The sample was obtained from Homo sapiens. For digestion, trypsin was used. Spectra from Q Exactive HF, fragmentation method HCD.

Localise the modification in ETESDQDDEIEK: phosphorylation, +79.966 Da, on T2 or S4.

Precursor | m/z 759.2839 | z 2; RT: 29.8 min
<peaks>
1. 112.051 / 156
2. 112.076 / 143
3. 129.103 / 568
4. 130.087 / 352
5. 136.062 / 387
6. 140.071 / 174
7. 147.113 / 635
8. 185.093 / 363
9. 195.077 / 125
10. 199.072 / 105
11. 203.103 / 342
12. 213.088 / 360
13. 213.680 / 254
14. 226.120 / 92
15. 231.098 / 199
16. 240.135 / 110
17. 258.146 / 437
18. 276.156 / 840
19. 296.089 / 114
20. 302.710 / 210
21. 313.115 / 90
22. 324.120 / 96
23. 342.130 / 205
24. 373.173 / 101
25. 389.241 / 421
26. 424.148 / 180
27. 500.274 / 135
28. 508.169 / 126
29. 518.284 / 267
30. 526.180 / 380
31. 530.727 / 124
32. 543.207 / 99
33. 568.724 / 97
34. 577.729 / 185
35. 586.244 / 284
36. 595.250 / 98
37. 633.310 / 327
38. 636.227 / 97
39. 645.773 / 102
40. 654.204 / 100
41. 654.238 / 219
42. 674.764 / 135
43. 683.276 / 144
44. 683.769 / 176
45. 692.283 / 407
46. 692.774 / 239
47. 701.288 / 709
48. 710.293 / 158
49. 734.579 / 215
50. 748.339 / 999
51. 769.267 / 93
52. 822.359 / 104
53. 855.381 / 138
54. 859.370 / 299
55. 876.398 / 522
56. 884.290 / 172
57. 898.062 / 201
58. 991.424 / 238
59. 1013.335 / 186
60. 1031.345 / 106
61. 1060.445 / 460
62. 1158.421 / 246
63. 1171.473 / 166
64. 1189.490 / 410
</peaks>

The position is S4, as in ETES[Phospho]DQDDEIEK. Looking at b(2) at 231.098 and y(9) at 1158.421, the match is with S4, not with T2.

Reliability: confident, 99%
Peaks accounted for:
mz,ion
129.103,y(1)-H2O
130.087,y(1)-NH3
147.113,y(1)
203.103,a(2)
213.088,b(2)-H2O
231.098,b(2)
258.146,y(2)-H2O
276.156,y(2)
342.130,b(3)-H2O
389.241,y(3)
500.274,y(4)-H2O
518.284,y(4)
530.727,y(9)-H3PO4^2
595.250,y(10)-H3PO4^2
633.310,y(5)
645.773,y(11)-H3PO4^2
710.293,precursor-H3PO4^2
748.339,y(6)
859.370,y(7)-NH3
876.398,y(7)
991.424,y(8)
1031.345,b(9)-H3PO4
1060.445,y(9)-H3PO4
1158.421,y(9)
1189.490,y(10)-H3PO4